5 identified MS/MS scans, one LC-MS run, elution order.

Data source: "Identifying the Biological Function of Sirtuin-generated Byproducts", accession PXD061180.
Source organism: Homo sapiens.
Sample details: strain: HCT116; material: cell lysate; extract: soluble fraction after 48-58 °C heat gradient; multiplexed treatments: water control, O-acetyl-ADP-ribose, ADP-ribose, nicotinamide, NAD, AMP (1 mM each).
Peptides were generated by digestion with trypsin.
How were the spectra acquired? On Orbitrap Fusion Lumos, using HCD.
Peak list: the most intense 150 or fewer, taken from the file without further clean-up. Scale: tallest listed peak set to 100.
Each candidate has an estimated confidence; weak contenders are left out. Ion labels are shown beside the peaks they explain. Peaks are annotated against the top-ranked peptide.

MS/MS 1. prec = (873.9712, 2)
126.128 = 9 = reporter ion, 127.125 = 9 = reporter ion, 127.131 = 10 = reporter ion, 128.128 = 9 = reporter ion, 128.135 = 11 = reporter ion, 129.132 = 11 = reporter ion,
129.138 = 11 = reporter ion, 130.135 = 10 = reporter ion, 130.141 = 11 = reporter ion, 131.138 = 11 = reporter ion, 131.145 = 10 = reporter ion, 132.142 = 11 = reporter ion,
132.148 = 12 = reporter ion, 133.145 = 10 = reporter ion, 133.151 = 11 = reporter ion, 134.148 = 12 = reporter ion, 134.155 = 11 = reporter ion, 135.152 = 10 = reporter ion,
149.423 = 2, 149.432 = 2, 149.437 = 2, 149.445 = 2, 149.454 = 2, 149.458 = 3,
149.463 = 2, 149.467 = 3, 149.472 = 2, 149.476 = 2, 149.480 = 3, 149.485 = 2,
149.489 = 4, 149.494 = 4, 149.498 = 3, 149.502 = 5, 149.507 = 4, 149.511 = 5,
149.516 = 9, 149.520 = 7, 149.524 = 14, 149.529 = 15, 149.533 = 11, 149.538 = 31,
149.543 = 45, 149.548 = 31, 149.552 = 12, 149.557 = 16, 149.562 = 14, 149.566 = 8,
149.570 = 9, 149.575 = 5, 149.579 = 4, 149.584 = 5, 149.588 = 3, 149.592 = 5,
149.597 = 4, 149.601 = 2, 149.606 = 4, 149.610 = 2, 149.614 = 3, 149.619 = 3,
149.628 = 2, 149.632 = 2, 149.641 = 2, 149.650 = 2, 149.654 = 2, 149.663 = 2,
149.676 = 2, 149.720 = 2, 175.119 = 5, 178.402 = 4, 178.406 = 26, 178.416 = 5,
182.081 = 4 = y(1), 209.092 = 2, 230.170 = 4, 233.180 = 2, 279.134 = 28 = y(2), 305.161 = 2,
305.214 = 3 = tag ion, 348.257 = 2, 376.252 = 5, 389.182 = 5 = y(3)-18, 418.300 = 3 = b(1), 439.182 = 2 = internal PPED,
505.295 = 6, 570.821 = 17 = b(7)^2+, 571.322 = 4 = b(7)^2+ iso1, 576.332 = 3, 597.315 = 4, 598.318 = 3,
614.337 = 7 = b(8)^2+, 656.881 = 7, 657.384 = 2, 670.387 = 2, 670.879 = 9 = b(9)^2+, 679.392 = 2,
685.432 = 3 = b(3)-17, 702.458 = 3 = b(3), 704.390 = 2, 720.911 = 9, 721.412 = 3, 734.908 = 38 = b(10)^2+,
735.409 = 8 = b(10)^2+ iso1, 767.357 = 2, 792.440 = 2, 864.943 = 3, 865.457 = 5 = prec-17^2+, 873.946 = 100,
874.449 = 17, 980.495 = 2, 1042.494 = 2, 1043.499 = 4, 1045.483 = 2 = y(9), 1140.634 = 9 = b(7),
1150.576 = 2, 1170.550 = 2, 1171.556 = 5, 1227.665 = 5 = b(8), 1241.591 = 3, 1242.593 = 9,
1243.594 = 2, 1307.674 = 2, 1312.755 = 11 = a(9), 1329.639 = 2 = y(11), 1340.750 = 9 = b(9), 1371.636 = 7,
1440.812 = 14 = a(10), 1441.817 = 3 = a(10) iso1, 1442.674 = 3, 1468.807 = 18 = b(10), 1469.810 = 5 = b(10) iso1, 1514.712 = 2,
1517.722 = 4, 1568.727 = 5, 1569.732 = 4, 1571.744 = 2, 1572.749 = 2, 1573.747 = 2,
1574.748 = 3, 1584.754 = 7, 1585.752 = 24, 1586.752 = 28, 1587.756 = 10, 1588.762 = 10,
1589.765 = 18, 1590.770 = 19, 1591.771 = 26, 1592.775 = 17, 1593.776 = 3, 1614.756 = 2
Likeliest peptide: (+304.21)-IQRPPEDSIQPY
Match confidence: almost certain, 99%
Mods: a TMTpro tag on the N-terminus

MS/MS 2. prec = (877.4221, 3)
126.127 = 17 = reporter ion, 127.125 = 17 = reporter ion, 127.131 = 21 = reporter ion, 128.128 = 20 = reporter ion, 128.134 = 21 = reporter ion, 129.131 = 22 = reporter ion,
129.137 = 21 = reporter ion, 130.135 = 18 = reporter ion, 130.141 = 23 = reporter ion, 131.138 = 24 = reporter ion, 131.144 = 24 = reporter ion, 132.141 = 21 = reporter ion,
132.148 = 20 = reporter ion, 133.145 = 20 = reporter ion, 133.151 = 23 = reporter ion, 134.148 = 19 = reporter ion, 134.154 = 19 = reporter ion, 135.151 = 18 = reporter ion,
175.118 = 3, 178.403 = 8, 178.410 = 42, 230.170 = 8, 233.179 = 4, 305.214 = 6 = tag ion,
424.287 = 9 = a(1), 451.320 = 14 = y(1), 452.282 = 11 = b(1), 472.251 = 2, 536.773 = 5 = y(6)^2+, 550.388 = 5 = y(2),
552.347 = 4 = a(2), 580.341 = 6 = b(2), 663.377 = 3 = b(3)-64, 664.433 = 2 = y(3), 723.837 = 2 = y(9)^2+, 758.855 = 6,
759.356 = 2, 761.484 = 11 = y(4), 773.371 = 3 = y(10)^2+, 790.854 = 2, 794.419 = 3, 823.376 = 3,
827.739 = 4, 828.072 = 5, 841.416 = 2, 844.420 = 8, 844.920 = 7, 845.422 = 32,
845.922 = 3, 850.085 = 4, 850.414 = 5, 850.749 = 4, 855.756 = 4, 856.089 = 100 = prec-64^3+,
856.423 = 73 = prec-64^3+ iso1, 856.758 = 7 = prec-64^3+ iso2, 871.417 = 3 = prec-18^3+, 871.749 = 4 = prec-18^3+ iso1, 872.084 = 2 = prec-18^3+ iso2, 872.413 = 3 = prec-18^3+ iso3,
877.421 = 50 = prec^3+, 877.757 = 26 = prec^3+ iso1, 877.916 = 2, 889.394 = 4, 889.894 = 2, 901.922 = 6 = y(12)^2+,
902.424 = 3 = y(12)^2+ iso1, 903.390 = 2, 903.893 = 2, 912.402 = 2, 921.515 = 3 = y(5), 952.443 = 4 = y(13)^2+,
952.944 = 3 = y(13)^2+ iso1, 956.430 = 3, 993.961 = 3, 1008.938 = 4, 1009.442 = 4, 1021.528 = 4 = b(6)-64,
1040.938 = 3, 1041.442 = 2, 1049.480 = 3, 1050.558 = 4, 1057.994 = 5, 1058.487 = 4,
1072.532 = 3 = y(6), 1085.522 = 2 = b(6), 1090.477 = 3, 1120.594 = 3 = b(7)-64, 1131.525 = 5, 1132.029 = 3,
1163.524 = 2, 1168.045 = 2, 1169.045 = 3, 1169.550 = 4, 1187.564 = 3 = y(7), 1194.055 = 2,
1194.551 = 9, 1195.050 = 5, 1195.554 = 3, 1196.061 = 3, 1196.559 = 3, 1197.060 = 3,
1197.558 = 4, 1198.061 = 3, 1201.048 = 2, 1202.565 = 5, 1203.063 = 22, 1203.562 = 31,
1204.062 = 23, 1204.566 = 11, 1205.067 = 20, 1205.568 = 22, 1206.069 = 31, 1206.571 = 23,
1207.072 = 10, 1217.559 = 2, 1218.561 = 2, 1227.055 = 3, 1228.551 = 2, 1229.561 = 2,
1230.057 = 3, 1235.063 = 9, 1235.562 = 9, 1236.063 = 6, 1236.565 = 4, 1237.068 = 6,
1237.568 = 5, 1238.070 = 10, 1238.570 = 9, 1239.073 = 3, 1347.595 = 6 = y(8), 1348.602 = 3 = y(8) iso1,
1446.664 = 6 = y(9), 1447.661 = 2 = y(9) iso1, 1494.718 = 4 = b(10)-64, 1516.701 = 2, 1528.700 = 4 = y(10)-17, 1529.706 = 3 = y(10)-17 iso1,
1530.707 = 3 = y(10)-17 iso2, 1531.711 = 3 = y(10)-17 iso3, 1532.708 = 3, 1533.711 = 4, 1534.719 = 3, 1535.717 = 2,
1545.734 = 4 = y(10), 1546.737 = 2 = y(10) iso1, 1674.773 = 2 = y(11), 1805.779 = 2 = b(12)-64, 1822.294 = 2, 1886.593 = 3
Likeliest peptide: (+304.21)-FQM(+15.99)TQEVVC(+57.02)DEC(+57.02)PNVK(+304.21) plus a sodium ion in place of a proton (+21.982 Da), site not determined
Match confidence: highly likely, 90%

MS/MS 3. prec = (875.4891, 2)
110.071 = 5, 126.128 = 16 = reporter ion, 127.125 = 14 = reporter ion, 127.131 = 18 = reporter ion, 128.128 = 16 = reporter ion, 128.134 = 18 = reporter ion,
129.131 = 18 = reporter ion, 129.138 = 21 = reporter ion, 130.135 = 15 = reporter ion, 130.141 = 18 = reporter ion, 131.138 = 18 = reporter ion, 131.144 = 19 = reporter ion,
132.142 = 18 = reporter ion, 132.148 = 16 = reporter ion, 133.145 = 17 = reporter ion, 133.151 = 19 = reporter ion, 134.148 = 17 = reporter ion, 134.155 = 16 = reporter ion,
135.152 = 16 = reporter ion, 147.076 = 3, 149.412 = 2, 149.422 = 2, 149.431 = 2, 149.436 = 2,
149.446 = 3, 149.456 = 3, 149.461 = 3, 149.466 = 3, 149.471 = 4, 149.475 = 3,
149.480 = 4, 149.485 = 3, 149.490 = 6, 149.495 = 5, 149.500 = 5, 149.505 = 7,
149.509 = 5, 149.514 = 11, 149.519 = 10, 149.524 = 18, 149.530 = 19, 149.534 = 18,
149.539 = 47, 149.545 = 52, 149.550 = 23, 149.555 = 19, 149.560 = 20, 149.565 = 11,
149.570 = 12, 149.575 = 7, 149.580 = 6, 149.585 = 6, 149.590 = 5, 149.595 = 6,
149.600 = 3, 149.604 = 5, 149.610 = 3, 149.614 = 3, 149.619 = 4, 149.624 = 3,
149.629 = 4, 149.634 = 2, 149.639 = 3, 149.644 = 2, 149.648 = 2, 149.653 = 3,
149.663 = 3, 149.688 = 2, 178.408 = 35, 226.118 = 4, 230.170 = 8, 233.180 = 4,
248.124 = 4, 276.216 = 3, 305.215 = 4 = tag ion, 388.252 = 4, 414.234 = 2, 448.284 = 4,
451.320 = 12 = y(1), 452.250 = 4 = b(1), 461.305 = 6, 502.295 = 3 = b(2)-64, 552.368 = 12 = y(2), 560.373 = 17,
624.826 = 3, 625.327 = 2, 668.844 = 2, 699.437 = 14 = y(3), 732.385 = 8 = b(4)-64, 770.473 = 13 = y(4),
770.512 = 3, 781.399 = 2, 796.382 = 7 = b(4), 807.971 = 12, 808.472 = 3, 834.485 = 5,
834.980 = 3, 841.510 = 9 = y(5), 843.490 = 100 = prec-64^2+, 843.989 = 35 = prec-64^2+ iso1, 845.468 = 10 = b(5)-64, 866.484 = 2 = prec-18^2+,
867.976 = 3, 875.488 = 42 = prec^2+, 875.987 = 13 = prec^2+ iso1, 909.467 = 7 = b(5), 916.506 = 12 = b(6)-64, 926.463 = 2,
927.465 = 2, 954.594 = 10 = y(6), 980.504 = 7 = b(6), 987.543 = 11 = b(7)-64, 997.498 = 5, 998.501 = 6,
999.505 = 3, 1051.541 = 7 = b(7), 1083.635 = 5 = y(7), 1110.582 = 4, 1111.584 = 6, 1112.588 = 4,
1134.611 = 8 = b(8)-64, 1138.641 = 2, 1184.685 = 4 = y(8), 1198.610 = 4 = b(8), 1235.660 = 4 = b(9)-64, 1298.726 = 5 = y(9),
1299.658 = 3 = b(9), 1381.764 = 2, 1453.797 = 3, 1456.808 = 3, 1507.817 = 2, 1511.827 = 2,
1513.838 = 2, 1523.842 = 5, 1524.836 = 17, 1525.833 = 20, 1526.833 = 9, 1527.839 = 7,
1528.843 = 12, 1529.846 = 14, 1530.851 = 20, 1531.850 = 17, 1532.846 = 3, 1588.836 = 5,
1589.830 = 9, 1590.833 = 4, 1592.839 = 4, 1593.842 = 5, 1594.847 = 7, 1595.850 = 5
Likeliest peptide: (+304.21)-M(+15.99)NTELAAFTK(+304.21)
Match confidence: highly likely, 90%
Mods: a TMTpro tag on the N-terminus, oxidation on M1 and a TMTpro tag on K10

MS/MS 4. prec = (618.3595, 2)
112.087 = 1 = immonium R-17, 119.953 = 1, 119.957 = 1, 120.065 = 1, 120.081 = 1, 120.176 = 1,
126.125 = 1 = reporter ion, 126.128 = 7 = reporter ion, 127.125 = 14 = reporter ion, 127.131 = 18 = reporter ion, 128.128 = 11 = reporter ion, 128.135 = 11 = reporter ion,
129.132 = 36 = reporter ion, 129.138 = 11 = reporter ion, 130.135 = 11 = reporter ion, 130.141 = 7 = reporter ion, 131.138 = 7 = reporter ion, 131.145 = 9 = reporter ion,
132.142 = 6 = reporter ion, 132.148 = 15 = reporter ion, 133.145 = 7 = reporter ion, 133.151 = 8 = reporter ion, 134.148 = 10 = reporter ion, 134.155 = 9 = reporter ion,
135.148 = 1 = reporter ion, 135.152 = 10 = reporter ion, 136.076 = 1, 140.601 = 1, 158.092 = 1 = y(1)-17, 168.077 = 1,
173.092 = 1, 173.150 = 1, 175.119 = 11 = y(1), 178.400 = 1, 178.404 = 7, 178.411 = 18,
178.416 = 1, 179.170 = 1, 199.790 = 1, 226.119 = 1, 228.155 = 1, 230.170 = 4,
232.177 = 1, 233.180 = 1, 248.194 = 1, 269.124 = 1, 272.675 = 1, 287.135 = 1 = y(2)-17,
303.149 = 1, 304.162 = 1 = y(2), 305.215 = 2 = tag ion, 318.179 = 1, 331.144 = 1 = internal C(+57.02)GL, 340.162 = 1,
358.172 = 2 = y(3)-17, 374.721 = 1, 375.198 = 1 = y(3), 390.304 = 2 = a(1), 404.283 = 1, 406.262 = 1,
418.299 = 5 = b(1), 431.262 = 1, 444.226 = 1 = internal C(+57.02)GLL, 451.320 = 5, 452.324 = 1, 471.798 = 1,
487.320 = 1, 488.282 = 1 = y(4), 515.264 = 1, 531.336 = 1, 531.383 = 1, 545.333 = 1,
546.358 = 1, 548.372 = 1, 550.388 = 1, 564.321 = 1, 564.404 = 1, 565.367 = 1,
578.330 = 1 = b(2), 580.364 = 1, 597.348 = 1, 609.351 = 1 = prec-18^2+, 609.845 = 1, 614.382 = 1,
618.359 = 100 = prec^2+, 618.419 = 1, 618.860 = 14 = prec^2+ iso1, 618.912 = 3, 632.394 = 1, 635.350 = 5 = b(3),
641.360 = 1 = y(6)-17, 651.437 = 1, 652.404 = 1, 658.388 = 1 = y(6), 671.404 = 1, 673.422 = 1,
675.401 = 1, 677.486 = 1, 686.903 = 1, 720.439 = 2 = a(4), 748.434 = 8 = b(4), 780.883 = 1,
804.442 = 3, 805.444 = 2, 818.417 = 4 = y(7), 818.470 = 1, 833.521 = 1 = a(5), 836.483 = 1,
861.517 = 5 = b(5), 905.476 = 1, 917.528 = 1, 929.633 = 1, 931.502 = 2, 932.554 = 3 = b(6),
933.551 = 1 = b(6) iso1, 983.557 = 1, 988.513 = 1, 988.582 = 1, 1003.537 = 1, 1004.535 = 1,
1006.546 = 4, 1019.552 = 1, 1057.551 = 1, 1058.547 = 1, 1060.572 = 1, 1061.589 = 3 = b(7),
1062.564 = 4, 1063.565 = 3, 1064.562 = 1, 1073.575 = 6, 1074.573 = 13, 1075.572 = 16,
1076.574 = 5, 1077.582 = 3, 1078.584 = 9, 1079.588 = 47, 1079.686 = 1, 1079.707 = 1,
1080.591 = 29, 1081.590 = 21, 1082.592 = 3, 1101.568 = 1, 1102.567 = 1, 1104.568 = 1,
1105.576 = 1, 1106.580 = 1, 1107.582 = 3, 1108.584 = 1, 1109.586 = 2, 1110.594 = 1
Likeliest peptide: (+304.21)-LC(+57.02)GLLAER
Match confidence: almost certain, 99%
Mods: a TMTpro tag on the N-terminus and carbamidomethylation on C2

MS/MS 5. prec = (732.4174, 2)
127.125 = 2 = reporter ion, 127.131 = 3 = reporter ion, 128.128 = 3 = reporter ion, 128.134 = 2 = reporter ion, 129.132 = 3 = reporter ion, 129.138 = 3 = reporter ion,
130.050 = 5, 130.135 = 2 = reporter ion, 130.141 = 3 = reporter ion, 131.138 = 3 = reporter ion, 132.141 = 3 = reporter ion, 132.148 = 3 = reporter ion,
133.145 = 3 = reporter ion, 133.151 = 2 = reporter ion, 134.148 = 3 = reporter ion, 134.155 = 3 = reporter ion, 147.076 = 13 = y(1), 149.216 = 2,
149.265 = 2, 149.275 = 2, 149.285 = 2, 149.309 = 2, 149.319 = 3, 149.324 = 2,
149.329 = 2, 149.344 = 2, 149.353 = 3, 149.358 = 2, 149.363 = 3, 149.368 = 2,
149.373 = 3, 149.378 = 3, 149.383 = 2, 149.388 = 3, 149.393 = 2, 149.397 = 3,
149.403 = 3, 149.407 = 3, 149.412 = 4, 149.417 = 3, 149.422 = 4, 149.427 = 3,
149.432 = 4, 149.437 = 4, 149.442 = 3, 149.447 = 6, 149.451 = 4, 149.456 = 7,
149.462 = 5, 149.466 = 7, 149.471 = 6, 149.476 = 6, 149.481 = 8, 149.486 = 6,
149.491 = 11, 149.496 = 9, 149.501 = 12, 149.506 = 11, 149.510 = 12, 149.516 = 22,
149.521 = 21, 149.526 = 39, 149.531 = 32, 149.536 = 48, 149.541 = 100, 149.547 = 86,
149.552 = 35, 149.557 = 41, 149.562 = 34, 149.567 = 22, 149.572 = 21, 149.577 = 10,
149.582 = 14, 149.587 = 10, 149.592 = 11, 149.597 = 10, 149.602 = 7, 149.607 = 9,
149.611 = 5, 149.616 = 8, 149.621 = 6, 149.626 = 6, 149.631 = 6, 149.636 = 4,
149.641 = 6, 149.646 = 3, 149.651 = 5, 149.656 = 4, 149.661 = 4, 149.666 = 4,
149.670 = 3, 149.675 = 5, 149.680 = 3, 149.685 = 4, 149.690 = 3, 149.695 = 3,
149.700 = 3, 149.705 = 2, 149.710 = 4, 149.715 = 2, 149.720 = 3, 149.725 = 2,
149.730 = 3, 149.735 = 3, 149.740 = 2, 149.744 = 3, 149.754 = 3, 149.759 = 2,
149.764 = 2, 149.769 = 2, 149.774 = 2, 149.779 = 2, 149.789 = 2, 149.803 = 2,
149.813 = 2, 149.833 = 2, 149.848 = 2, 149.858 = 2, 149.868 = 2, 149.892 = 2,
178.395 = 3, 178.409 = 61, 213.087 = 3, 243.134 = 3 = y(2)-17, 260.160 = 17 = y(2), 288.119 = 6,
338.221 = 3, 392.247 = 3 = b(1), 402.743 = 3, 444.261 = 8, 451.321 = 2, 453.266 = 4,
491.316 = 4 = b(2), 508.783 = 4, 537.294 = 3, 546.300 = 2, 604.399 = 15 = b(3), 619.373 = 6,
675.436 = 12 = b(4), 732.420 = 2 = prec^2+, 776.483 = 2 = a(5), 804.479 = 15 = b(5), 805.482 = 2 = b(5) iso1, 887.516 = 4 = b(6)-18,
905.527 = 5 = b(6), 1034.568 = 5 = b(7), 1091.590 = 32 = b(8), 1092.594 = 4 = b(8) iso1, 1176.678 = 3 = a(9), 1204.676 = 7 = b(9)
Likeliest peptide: (+304.21)-SVLAETEGILQ
Match confidence: highly likely, 90%
Mods: a TMTpro tag on the N-terminus